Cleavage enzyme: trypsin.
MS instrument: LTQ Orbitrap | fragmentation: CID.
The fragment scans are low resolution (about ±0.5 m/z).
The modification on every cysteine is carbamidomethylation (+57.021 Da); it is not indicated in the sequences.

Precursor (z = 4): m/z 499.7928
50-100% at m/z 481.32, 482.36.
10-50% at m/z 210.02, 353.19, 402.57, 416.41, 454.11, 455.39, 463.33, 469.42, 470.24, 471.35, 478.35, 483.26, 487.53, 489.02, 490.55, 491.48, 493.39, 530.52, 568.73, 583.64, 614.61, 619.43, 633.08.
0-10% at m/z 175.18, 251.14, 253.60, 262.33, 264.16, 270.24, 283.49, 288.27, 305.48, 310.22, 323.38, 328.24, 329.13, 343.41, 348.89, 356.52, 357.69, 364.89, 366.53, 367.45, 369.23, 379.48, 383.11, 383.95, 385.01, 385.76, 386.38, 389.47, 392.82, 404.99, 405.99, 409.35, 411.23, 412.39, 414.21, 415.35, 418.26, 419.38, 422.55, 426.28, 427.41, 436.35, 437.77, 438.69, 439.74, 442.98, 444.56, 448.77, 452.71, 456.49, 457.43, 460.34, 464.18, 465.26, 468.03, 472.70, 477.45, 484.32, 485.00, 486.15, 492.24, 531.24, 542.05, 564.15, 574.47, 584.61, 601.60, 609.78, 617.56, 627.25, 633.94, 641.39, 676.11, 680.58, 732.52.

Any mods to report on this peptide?
No, there is none to report.

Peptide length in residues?
Peptide length = 17 residues.

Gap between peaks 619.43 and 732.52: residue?
A gap of 113.09 fits leucine or isoleucine (L/I), residue mass 113.08.

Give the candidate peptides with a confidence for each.
#1 HRPDIIVIDLKDHVLGR (98%)

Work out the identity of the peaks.
y_1 175.18
b_7^2+ or y_11-H2O^3+ 416.41
y_8^2+ 469.42
b_8^2+ or b_12^3+ 472.70
b_9^2+ 530.52
y_10^2+ 583.64
b_5 619.43
y_11^2+ 633.08
b_6 732.52

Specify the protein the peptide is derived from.
60S ribosomal protein L13a, putative (Tb04.26G5.360, Q585J5), residues 20 to 36.

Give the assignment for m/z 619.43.
m/z: 619.43 | Ion: b_5 | Description: the first 5 residues (HRPDI), charge 1+

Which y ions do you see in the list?
y1, y8, y10 and y11.